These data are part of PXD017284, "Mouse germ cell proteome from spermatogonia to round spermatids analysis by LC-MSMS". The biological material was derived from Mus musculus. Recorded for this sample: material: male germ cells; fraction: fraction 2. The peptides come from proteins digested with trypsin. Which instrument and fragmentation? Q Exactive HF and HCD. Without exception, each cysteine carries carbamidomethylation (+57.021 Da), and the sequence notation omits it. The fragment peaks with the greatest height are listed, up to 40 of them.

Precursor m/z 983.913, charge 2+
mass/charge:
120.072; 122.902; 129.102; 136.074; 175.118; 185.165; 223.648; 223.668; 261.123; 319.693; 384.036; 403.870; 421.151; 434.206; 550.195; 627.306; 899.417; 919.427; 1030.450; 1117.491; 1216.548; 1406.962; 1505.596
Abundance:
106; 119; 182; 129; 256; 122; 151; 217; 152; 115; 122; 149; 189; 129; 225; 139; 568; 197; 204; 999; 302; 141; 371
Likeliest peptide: SNPYCEVSMGSQSYTTR (fairly confident)
Modifications: only the fixed ones
Formula: C80H123N23O31S2
Calculated mass: 1965.8197 Da
Bonds covered: 6 of 16
Precursor neutral mass: 1965.811 Da
Fragment ions: 136.074 is imm(Y), 175.118 is y1, 261.123 is PY internal, 421.151 is PYC internal, 550.195 is PYCE internal, 627.306 is y5, 899.417 is y8, 1030.450 is y9, 1117.491 is y10, 1216.548 is y11